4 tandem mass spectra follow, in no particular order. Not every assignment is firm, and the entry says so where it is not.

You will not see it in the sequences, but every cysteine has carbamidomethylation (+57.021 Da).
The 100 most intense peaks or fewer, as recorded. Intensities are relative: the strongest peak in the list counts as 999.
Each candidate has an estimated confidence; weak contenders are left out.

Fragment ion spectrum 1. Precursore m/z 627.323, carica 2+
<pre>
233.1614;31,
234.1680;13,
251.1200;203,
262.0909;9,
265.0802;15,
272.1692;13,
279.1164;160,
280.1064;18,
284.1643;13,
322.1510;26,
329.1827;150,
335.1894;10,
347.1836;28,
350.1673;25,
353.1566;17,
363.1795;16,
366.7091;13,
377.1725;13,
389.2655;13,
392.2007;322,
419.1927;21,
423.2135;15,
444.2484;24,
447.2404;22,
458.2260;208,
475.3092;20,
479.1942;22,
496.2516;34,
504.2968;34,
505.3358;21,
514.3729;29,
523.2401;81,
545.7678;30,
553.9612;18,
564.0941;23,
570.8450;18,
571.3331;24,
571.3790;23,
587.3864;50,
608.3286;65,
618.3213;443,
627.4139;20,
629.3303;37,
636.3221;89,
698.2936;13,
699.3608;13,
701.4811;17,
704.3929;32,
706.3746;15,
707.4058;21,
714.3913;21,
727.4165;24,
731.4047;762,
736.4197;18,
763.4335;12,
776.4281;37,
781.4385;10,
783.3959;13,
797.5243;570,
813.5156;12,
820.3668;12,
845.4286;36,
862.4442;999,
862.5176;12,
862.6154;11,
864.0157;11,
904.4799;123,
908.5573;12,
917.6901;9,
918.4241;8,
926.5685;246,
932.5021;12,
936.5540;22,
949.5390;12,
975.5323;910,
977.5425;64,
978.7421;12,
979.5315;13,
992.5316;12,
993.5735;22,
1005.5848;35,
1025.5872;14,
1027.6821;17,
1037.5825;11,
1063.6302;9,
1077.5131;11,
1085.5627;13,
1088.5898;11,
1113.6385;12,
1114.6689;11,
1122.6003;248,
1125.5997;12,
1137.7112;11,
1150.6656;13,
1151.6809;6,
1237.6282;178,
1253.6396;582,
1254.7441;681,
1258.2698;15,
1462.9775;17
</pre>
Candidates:
* MFLMLDNK[hydroxyisobutyryl]R, probability 0.90
Mods: hydroxyisobutyrylation on K8; Molecular formula: C55H92N14O15S2
Matched peaks: {"251.1200": "a2", "279.1164": "b2", "329.1827": "int(NK[hydroxyisobutyryl])", "392.2007": "b3", "423.2135": "y6-NH3^2", "523.2401": "b4", "608.3286": "a5", "618.3213": "y4", "636.3221": "b5", "731.4047": "y5", "845.4286": "y6-NH3", "862.4442": "y6", "975.5323": "y7", "1122.6003": "y8", "1253.6396": "parent"}

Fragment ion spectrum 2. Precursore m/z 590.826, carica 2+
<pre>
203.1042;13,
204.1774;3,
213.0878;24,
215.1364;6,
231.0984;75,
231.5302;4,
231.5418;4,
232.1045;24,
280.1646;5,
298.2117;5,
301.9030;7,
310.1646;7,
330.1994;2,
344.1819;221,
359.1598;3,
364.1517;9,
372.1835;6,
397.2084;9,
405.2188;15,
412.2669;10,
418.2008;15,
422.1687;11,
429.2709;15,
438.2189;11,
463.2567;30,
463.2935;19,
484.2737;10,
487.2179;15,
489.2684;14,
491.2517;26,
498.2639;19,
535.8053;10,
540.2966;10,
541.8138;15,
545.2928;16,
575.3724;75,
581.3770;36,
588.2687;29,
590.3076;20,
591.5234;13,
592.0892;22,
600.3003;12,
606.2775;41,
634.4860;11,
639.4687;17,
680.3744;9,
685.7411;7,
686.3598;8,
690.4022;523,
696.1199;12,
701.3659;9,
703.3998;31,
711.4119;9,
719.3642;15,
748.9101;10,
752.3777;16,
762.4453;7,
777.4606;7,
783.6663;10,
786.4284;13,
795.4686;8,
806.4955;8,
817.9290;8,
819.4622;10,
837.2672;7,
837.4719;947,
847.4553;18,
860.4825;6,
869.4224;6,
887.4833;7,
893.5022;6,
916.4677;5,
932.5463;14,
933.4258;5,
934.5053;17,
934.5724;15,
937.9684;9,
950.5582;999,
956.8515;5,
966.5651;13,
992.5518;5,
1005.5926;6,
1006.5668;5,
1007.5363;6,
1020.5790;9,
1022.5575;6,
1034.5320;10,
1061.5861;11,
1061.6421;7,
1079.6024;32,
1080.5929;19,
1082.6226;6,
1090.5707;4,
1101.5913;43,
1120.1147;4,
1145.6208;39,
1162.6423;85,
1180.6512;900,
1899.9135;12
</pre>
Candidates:
* TELFDLK[hydroxyisobutyryl]TK, probability 0.75
* TELFDLKTK[hydroxyisobutyryl], probability 0.10
Matched peaks (top candidate): {"203.1042": "a2", "213.0878": "b2-H2O", "231.0984": "b2", "232.1045": "b2 M+1", "344.1819": "b3", "429.2709": "int(LK[hydroxyisobutyryl]T)", "463.2567": "a4", "489.2684": "int(LFDL)", "491.2517": "b4", "540.2966": "y8^2", "575.3724": "y4", "588.2687": "b5-H2O", "606.2775": "b5", "690.4022": "y5", "719.3642": "b6", "819.4622": "y6-H2O", "837.4719": "y6", "916.4677": "b7-NH3", "932.5463": "y7-H2O", "950.5582": "y7", "1034.5320": "b8", "1061.5861": "y8-H2O", "1079.6024": "y8", "1180.6512": "parent"}

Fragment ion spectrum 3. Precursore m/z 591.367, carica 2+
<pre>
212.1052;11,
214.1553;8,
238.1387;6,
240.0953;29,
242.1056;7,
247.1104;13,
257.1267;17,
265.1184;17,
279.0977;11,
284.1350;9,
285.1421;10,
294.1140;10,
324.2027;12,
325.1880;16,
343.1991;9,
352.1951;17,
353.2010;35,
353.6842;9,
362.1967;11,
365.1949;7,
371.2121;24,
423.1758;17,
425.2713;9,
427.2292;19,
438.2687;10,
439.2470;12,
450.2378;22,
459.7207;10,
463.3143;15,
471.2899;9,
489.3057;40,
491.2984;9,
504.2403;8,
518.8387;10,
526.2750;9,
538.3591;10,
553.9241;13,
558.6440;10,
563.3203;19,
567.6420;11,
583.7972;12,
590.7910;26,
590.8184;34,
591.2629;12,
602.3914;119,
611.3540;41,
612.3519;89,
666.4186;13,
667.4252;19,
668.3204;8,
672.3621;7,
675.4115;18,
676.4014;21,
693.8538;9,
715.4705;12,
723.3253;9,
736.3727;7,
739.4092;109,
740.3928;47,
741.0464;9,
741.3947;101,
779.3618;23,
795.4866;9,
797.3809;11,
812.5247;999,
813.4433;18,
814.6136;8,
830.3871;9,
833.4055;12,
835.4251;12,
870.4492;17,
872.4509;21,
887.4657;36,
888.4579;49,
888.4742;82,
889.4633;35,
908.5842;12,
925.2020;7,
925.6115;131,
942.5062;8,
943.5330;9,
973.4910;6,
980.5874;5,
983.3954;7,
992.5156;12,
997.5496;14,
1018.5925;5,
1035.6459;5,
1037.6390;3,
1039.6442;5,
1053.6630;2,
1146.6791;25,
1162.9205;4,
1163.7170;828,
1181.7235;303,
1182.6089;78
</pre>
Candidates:
* QQIPILK[hydroxyisobutyryl]QK, probability 0.70
* QQIPILKQK[hydroxyisobutyryl], probability 0.20
Matched peaks (top candidate): {"240.0953": "b2-NH3", "257.1267": "b2", "352.1951": "b3-H2O", "450.2378": "b4-NH3", "463.3143": "y7^2", "489.3057": "y3", "538.3591": "int(PILK[hydroxyisobutyryl])", "563.3203": "b5-NH3", "602.3914": "y4", "666.4186": "int(PILK[hydroxyisobutyryl]Q)", "675.4115": "b6-H2O", "676.4014": "b6-NH3", "715.4705": "y5", "795.4866": "y6-NH3", "812.5247": "y6", "908.5842": "y7-NH3", "925.6115": "y7", "1018.5925": "b8-NH3", "1053.6630": "y8", "1181.7235": "parent"}

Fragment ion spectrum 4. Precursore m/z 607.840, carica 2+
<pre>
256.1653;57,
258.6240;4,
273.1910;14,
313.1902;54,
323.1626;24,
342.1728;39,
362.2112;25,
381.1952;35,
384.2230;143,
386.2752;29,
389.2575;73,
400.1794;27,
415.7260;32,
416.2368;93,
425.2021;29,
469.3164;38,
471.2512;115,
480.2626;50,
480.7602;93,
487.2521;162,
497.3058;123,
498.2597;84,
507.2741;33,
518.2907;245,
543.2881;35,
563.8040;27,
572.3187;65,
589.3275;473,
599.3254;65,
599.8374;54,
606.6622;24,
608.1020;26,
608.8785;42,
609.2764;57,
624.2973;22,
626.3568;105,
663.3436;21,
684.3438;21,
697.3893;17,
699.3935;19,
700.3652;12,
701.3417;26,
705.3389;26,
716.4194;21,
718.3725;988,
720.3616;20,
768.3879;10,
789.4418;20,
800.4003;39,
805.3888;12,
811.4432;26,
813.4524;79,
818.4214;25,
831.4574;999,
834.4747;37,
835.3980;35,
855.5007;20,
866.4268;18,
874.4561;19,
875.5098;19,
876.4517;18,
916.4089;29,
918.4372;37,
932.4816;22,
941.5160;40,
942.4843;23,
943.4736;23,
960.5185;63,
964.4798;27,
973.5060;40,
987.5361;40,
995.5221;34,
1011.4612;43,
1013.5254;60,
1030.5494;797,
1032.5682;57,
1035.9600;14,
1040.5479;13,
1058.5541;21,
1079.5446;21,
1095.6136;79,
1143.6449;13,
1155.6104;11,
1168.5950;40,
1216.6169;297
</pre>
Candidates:
* ALAQLEAEK[hydroxyisobutyryl]R, probability 0.90
Mods: hydroxyisobutyrylation on K9; Molecular formula: C52H91N15O18
Matched peaks: {"256.1653": "b3", "384.2230": "b4", "389.2575": "y2", "416.2368": "y6^2", "469.3164": "a5", "471.2512": "y7-H2O^2", "480.2626": "y7^2", "497.3058": "b5", "507.2741": "y8-NH3^2", "518.2907": "y3", "563.8040": "y9-NH3^2", "572.3187": "y9^2", "589.3275": "y4", "599.3254": "parent-NH3^2", "626.3568": "b6", "697.3893": "b7", "700.3652": "y5-H2O", "701.3417": "y5-NH3", "718.3725": "y5", "813.4524": "y6-H2O", "831.4574": "y6", "941.5160": "y7-H2O", "942.4843": "y7-NH3", "1013.5254": "y8-NH3", "1030.5494": "y8", "1040.5479": "b9", "1143.6449": "y9"}

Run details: The origin of the sample is Mus musculus. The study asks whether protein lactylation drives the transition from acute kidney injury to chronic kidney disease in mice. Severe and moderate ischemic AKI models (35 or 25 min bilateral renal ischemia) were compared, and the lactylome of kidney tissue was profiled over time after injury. Peptides were generated by digestion with trypsin. Mass spectrometer: timsTOF Pro. The peak lists were processed by MaxQuant, which moves fragments of known charge to their 1+ m/z.